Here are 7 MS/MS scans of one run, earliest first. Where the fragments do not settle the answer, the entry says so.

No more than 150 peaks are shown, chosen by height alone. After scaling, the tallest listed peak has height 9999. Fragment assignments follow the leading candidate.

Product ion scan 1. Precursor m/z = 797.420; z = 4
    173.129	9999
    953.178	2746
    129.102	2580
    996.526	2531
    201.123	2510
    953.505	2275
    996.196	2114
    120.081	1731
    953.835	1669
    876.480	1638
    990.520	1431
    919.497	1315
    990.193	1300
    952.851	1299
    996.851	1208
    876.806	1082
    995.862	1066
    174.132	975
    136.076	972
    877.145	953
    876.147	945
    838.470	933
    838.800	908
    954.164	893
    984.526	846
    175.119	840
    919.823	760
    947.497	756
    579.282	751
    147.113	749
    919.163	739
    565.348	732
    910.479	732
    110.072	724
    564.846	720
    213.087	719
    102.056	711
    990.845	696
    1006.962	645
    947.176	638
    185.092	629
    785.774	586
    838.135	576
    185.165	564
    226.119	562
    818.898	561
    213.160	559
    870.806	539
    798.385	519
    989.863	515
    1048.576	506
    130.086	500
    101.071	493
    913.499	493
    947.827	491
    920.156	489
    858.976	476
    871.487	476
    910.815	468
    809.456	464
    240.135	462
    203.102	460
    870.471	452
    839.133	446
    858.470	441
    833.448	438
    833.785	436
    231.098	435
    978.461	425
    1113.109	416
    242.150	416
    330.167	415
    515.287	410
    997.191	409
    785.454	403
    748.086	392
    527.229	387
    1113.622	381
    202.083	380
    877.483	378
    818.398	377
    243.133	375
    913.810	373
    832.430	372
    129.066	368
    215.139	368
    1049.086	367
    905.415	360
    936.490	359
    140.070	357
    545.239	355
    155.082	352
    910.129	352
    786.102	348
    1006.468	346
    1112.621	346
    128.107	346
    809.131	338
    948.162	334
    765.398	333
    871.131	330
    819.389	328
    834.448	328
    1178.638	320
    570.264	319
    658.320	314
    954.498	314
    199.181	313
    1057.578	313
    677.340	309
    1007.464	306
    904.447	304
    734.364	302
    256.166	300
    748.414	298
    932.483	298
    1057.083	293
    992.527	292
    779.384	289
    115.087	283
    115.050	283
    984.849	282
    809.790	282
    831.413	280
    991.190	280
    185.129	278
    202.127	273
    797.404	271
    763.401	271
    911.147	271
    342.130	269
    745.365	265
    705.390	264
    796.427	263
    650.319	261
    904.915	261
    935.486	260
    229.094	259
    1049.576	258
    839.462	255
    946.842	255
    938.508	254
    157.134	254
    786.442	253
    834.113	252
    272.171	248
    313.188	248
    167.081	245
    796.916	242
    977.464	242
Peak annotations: 147.11 is y1; 564.85 is y10++; 1057.08 is y18++; 785.45 is y20+++; 809.13 is y21+++; 838.14 is y22+++; 953.18 is y25+++; 201.12 is b2; 330.17 is b3; 129.10 is y1-H2O; 130.09 is y1-NH3; 1048.58 is y18-NH3++; 1112.62 is y19-NH3++; 173.13 is a2; 313.19 is int ALQ; 101.07 is imm. Q; 102.06 is imm. E; 174.13 is a2 iso1; 202.13 is b2 iso1; 565.35 is y10++ iso1; 838.47 is y22+++ iso1; 838.80 is y22+++ iso2; 839.13 is y22+++ iso3; 953.51 is y25+++ iso1; 953.84 is y25+++ iso2; 954.16 is y25+++ iso3; 1049.09 is y18-NH3++ iso1; 1057.58 is y18++ iso1
Potential peptides:
  SLETEN(deam)SALQLQVTEREEVRGRELTGLK	0.50
  SLETENSALQ(deam)LQVTEREEVRGRELTGLK	0.30
  SLETENSALQLQ(deam)VTEREEVRGRELTGLK	0.05
These differ only in where the modification sits.
Protein's organism: Homo sapiens

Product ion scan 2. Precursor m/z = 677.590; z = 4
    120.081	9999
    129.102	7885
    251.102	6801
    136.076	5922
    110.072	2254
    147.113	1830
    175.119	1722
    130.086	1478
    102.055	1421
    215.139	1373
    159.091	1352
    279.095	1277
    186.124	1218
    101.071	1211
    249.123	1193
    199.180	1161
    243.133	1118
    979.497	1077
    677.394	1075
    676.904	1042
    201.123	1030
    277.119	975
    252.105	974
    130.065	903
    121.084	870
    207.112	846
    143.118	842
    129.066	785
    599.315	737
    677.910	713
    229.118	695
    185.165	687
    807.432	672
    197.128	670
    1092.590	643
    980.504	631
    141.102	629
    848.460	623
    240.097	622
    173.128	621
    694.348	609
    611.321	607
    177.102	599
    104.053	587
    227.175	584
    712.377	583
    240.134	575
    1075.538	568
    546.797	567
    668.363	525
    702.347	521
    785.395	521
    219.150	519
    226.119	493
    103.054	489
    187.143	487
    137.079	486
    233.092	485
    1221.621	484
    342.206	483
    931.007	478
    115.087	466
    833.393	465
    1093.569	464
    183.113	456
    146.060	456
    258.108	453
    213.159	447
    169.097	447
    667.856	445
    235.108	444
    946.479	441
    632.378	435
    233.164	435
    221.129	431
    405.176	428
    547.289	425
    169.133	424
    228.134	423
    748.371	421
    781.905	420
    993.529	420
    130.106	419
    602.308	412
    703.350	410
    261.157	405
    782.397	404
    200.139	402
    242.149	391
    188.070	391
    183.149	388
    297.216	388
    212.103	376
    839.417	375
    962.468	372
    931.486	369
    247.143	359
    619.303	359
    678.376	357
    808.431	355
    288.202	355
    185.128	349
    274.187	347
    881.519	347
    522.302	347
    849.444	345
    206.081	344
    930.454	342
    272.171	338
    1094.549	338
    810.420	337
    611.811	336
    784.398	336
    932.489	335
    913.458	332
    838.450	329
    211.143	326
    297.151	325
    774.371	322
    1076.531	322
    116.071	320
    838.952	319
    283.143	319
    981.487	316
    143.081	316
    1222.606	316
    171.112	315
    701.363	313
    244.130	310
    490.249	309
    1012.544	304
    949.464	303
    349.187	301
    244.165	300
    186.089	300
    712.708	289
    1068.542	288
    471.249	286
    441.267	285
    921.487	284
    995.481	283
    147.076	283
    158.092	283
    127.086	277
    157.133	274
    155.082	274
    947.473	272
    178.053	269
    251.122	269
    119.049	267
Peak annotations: 147.11 is y1; 632.38 is y6; 848.46 is y8; 979.50 is y9; 490.25 is y9++; 1092.59 is y10; 546.80 is y10++; 1221.62 is y11; 611.32 is y11++; 667.86 is y12++; 781.91 is y14++; 838.45 is y15++; 931.01 is y17++; 1012.54 is y18++; 279.10 is b2; 129.10 is y1-H2O; 130.09 is y1-NH3; 962.47 is y9-NH3; 1075.54 is y10-NH3; 602.31 is y11-H2O++; 251.10 is a2; 349.19 is int YGK; 405.18 is int FEQ; 101.07 is imm. Q; 102.06 is imm. E; 104.05 is imm. M; 120.08 is imm. F; 136.08 is imm. Y; 121.08 is imm. F iso1; 130.11 is y1-H2O iso1; 137.08 is imm. Y iso1; 252.11 is a2 iso1; 668.36 is y12++ iso1; 838.95 is y15++ iso1; 980.50 is y9 iso1
Potential peptides:
  DYFEQYGKIEVIEIMTDRGSGKK picked at isotope +1	0.70
  DYFEQ(deam)YGKIEVIEIMTDRGSGKK	0.20
Deamidation and a 13C precursor both add about 1 Da.

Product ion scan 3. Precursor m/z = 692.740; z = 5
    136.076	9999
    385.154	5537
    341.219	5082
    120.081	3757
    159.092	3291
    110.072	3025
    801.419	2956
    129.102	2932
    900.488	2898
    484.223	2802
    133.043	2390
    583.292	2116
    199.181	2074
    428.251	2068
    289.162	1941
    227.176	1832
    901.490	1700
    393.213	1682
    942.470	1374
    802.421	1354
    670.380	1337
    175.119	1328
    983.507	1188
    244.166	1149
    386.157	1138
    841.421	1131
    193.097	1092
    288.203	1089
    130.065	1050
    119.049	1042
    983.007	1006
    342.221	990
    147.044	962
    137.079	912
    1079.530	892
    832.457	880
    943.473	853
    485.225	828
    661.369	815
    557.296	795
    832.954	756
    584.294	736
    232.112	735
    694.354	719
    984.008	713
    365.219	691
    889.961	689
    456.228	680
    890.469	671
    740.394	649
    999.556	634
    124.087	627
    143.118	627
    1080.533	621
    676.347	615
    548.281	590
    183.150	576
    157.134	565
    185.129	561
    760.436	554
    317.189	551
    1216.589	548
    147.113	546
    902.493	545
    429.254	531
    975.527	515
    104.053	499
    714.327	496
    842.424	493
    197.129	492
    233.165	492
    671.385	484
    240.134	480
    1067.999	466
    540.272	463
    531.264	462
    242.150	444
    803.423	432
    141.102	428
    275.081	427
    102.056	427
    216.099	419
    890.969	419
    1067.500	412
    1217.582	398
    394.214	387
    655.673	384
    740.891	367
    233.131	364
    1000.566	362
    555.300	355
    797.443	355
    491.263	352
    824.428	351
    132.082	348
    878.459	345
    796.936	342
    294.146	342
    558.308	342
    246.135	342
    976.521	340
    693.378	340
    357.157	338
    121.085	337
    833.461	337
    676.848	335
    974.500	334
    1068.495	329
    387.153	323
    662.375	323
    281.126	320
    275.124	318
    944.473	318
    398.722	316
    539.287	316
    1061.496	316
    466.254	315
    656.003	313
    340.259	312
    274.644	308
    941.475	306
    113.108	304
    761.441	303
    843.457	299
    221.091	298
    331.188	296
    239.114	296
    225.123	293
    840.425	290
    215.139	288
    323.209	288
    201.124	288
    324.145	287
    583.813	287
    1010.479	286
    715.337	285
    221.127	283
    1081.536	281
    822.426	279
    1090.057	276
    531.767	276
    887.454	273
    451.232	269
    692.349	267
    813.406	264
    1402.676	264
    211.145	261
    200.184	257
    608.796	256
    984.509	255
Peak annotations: 175.12 is y1; 289.16 is y2; 676.35 is y13++; 451.23 is y13+++; 740.39 is y14++; 796.94 is y15++; 832.46 is y16++; 555.30 is y16+++; 889.96 is y17++; 983.01 is y18++; 655.67 is y18+++; 227.18 is b2; 340.26 is b3; 974.50 is y18-NH3++; 199.18 is a2; 242.15 is int LAG; 341.22 is int AGVL; 428.25 is int DALK; 110.07 is imm. H; 120.08 is imm. F; 133.04 is imm. C(cam); 136.08 is imm. Y; 159.09 is imm. W; 121.09 is imm. F iso1; 137.08 is imm. Y iso1; 200.18 is a2 iso1; 342.22 is int AGVL iso1; 429.25 is int DALK iso1; 656.00 is y18+++ iso1; 676.85 is y13++ iso1; 740.89 is y14++ iso1; 797.44 is y15++ iso1; 832.95 is y16++ iso1; 833.46 is y16++ iso2; 890.47 is y17++ iso1; 890.97 is y17++ iso2; 983.51 is y18++ iso1; 984.01 is y18++ iso2; 984.51 is y18++ iso3
Potential peptides:
  LLLAGYDDFNC(cam)NVWDALKADRAGVLAGHDNR	0.90
Share of listed intensity explained: 41%; Protein's organism: Homo sapiens

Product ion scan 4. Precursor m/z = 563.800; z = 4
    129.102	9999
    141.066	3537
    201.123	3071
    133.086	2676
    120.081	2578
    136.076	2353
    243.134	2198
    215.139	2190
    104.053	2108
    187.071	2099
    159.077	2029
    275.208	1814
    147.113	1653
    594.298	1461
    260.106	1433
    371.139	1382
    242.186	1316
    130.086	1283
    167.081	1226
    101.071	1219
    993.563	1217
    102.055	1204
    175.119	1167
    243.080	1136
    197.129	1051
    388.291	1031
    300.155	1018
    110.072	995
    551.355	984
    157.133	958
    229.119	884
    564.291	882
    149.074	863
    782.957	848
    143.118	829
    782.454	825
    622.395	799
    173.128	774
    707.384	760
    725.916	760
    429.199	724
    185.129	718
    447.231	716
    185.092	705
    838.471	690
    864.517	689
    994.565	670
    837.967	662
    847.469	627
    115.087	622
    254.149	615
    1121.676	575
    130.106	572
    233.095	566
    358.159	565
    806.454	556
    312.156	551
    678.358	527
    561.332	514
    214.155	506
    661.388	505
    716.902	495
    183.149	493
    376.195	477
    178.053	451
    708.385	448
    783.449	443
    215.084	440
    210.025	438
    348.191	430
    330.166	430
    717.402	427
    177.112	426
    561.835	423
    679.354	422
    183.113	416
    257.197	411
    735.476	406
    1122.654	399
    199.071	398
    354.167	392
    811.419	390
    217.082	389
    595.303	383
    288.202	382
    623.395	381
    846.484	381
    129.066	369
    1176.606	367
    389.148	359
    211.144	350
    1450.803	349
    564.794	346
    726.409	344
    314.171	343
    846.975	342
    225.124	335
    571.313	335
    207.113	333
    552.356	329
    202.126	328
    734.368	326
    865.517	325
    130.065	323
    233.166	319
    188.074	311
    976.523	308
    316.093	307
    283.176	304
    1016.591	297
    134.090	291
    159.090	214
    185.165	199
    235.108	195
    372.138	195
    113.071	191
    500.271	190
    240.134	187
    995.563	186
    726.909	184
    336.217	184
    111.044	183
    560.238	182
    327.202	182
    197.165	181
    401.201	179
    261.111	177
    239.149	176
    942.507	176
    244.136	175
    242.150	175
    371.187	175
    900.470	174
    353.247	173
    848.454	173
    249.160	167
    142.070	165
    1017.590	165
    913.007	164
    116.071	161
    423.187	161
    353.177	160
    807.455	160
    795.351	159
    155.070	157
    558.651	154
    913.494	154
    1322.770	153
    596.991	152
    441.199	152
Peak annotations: 147.11 is y1; 275.21 is y2; 388.29 is y3; 551.36 is y4; 622.40 is y5; 735.48 is y6; 864.52 is y7; 993.56 is y8; 561.33 is y9++; 661.39 is y11++; 1450.80 is y12; 725.92 is y12++; 782.45 is y13++; 846.98 is y14++; 187.07 is b2; 300.16 is b3; 429.20 is b4; 560.24 is b5; 129.10 is y1-H2O; 130.09 is y1-NH3; 257.20 is y2-H2O; 716.90 is y12-H2O++; 837.97 is y14-H2O++; 159.08 is a2; 401.20 is a4; 312.16 is int IES-H2O; 314.17 is int ELA; 330.17 is int IES; 348.19 is int LAY; 358.16 is int DLE; 500.27 is int LKEE; 102.06 is imm. E; 104.05 is imm. M; 136.08 is imm. Y; 130.11 is y1-H2O iso1; 188.07 is b2 iso1; 552.36 is y4 iso1; 561.84 is y9++ iso1; 623.40 is y5 iso1; 717.40 is y12-H2O++ iso1; 782.96 is y13++ iso1; 838.47 is y14-H2O++ iso1; 847.47 is y14++ iso1; 865.52 is y7 iso1; 994.57 is y8 iso1; 995.56 is y8 iso2
Potential peptides:
  ADLEMQ(deam)IESLKEELAYLKK	0.60
  ADLEMQIESLKEELAYLKK picked at isotope +1	0.35
Deamidation and a 13C precursor both add about 1 Da.
Protein's organism: Homo sapiens

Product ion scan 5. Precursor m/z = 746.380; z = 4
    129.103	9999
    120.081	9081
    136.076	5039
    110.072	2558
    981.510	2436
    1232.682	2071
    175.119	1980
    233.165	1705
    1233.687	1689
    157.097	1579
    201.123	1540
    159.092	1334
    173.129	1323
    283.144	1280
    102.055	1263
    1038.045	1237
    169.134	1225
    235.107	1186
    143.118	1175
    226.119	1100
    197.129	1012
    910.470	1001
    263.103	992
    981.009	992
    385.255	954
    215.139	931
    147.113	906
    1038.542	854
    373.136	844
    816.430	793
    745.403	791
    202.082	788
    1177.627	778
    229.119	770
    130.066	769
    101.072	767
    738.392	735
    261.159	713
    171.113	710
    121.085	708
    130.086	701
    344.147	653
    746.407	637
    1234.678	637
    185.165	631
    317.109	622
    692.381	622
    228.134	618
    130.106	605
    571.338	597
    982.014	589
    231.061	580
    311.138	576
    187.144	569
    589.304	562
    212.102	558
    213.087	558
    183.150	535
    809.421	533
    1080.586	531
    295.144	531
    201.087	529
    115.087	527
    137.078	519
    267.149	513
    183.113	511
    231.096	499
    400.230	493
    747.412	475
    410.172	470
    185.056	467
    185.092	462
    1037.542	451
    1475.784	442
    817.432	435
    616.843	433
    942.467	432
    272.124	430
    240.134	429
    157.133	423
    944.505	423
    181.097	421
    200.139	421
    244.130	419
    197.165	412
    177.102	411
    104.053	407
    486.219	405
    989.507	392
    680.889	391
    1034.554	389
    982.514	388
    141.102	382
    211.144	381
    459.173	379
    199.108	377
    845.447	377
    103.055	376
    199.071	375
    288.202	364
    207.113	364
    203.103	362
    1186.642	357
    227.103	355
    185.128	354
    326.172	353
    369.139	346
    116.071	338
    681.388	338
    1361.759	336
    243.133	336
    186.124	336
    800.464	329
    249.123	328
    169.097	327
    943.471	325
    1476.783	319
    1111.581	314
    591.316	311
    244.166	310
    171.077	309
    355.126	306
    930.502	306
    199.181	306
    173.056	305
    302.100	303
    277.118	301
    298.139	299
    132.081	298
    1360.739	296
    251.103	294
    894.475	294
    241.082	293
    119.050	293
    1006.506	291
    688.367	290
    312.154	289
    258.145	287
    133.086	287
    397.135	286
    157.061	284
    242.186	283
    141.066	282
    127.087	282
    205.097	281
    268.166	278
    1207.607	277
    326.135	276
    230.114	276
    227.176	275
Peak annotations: 175.12 is y1; 288.20 is y2; 385.26 is y3; 571.34 is y4; 1232.68 is y10; 616.84 is y10++; 680.89 is y11++; 1475.78 is y12; 981.01 is y17++; 1037.54 is y18++; 157.10 is b2; 272.12 is b3; 369.14 is b4-H2O; 129.10 is a2; 244.13 is a3; 143.12 is int IG-CO; 157.13 is int AI-CO; 171.11 is int IG; 173.06 is int GD; 181.10 is int PT-H2O; 183.15 is int PI-CO; 185.13 is int AI; 199.11 is int PT; 201.09 is int EA; 201.12 is int DL-CO; 207.11 is int YA-CO; 211.14 is int PI; 229.12 is int DL; 231.06 is int DD; 233.17 is int FI-CO; 235.11 is int YA; 261.16 is int FI; 263.10 is int DF; 267.15 is int FF-CO; 295.14 is int FF; 302.10 is int GDE; 344.15 is int DDL; 373.14 is int GDEA; 410.17 is int DFF; 459.17 is int DDLD; 102.06 is imm. E; 120.08 is imm. F; 136.08 is imm. Y; 159.09 is imm. W; 121.09 is imm. F iso1; 130.11 is a2 iso1; 137.08 is imm. Y iso1; 681.39 is y11++ iso1; 1233.69 is y10 iso1; 1476.78 is y12 iso1
Potential peptides:
  GVDDLDFFIGDEAIDKPTYATKWPIR	0.90
Share of listed intensity explained: 53%; Protein's organism: Homo sapiens

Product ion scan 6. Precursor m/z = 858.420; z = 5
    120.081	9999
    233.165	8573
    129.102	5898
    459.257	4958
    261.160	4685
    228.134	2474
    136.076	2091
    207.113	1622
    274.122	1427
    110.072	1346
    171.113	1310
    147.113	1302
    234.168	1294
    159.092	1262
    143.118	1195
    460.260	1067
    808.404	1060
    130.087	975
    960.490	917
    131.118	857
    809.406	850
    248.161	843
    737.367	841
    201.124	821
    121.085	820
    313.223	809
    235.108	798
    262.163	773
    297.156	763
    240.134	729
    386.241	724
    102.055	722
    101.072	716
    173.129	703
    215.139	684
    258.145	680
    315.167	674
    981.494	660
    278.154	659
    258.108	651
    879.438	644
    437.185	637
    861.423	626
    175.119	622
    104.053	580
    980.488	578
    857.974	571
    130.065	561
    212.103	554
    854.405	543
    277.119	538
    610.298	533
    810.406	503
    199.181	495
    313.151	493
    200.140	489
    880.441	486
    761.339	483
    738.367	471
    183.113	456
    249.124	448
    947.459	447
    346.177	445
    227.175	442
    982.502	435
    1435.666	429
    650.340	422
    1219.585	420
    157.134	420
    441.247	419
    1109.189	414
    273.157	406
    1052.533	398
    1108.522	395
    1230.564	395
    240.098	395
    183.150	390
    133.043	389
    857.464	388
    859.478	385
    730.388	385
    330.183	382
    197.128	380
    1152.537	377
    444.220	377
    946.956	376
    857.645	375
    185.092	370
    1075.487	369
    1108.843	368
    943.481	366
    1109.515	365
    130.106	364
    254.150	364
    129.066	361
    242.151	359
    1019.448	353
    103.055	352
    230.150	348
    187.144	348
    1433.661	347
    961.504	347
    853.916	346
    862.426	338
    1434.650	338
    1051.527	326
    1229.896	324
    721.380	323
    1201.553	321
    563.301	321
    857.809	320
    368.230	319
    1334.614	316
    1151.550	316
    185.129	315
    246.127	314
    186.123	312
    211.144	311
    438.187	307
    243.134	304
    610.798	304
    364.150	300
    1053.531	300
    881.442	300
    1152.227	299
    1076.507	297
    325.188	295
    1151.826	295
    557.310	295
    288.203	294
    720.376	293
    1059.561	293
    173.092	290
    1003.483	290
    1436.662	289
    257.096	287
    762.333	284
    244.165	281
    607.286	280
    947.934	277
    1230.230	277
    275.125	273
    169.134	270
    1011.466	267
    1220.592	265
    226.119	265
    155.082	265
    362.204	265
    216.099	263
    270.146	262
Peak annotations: 147.11 is y1; 248.16 is y2; 362.20 is y3; 459.26 is y4; 730.39 is y6; 861.42 is y7; 960.49 is y8; 1059.56 is y9; 1219.59 is y10; 610.30 is y10++; 1334.61 is y11; 1435.67 is y12; 853.92 is y15++; 946.96 is y16++; 1075.49 is y18++; 1108.52 is y28+++; 1151.55 is y29+++; 261.16 is b2; 129.10 is y1-H2O; 130.09 is y1-NH3; 230.15 is y2-H2O; 173.09 is y3-NH3++; 441.25 is y4-H2O; 943.48 is y8-NH3; 233.17 is a2; 143.12 is int IG-CO; 171.11 is int IG; 173.13 is int LS-CO; 183.11 is int LS-H2O; 187.14 is int TL-CO; 197.13 is int TL-H2O; 201.12 is int LS; 207.11 is int SF-CO; 212.10 is int PN; 215.14 is int TL; 216.10 is int NT; 228.13 is int IGG; 235.11 is int SF; 240.10 is int EQ-H2O; 240.13 is int GLS-H2O; 249.12 is int FE-CO; 258.11 is int EQ; 258.15 is int GLS; 277.12 is int FE; 313.15 is int PNT; 315.17 is int GGLS; 330.18 is int VVM; 364.15 is int SFE; 101.07 is imm. Q; 102.06 is imm. E; 104.05 is imm. M; 110.07 is imm. H; 120.08 is imm. F; 133.04 is imm. C(cam); 159.09 is imm. W; 121.09 is imm. F iso1; 130.11 is y1-H2O iso1; 234.17 is a2 iso1; 262.16 is b2 iso1; 460.26 is y4 iso1; 610.80 is y10++ iso1; 862.43 is y7 iso1; 947.46 is y16++ iso1; 1220.59 is y10 iso1; 1436.66 is y12 iso1
Potential peptides:
  LFIGGLSFETTDESLRSHFEQWGTLTDC(cam)VVMRDPNTK picked at isotope +1	0.90
Share of listed intensity explained: 66%

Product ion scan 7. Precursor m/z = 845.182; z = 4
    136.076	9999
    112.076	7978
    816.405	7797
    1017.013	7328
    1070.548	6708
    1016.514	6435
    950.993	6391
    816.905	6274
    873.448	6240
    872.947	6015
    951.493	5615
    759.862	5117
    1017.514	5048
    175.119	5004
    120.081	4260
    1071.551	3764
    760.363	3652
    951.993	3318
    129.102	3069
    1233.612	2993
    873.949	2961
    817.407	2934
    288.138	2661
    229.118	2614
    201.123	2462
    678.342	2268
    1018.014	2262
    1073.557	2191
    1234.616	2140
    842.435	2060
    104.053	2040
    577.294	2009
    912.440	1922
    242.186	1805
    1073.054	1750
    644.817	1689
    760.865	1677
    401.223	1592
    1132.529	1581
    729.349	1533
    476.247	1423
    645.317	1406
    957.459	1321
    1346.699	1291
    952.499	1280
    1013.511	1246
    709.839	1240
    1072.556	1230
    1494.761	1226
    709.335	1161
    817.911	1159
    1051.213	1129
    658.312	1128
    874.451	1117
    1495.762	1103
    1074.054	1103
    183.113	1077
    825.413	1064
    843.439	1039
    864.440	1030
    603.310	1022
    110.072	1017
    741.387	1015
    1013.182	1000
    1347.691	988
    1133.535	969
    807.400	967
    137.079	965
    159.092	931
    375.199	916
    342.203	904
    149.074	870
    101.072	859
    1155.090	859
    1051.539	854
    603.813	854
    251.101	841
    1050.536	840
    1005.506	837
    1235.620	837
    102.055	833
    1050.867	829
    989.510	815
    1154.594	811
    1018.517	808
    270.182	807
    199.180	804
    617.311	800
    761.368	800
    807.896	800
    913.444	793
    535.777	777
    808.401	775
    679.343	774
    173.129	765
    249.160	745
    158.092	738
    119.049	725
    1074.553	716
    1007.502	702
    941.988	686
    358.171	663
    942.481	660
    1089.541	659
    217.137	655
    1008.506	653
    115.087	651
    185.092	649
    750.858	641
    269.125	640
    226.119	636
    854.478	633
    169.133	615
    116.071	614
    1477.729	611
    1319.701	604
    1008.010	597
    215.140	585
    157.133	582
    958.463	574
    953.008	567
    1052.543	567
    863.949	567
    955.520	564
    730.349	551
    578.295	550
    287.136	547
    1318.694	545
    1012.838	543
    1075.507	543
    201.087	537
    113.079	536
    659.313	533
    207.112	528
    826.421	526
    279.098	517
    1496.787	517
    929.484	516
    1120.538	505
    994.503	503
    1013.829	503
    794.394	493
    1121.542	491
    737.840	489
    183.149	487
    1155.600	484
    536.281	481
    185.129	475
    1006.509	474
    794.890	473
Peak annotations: 175.12 is y1; 375.20 is y3; 476.25 is y4; 577.29 is y5; 678.34 is y6; 825.41 is y7; 950.99 is y16++; 1016.51 is y17++; 1154.59 is y19++; 1012.84 is y26+++; 1050.54 is y27+++; 229.12 is b2; 342.20 is b3; 741.39 is b7; 854.48 is b8; 955.52 is b9; 1070.55 is b10; 535.78 is b10++; 1233.61 is b11; 617.31 is b11++; 1346.70 is b12; 1477.73 is b13; 158.09 is y1-NH3; 287.14 is y2-NH3; 358.17 is y3-NH3; 807.40 is y7-H2O; 941.99 is y16-H2O++; 1007.50 is y17-H2O++; 201.12 is a2; 1318.69 is a12; 157.13 is int LA-CO; 185.13 is int LA; 201.09 is int AE; 215.14 is int LT; 242.19 is int KI; 251.10 is int DY-CO; 279.10 is int DY; 102.06 is imm. E; 104.05 is imm. M; 120.08 is imm. F; 136.08 is imm. Y; 137.08 is imm. Y iso1; 536.28 is b10++ iso1; 578.30 is y5 iso1; 679.34 is y6 iso1; 808.40 is y7-H2O iso1; 826.42 is y7 iso1; 942.48 is y16-H2O++ iso1; 951.49 is y16++ iso1; 951.99 is y16++ iso2; 952.50 is y16++ iso3; 1008.01 is y17-H2O++ iso1; 1008.51 is y17-H2O++ iso2; 1017.01 is y17++ iso1; 1017.51 is y17++ iso2; 1018.01 is y17++ iso3; 1050.87 is y27+++ iso1; 1071.55 is b10 iso1; 1072.56 is b10 iso2; 1155.09 is y19++ iso1; 1155.60 is y19++ iso2; 1234.62 is b11 iso1; 1235.62 is b11 iso2; 1319.70 is a12 iso1; 1347.69 is b12 iso1
Potential peptides:
  LDLAGRDLTDYLMKILTERGYN(deam)FTTTAER	0.99
Share of listed intensity explained: 49%; Protein's organism: Homo sapiens

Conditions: This sample is of Homo sapiens origin. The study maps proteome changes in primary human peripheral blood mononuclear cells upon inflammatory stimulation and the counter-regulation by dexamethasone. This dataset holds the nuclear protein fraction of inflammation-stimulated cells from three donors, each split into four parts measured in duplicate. The sample: material: peripheral blood mononuclear cells; treatment: inflammatory stimulation; extract: nuclear proteins; method: Q Exactive LC-MS/MS. The digesting enzyme was trypsin. Fragmentation type: HCD.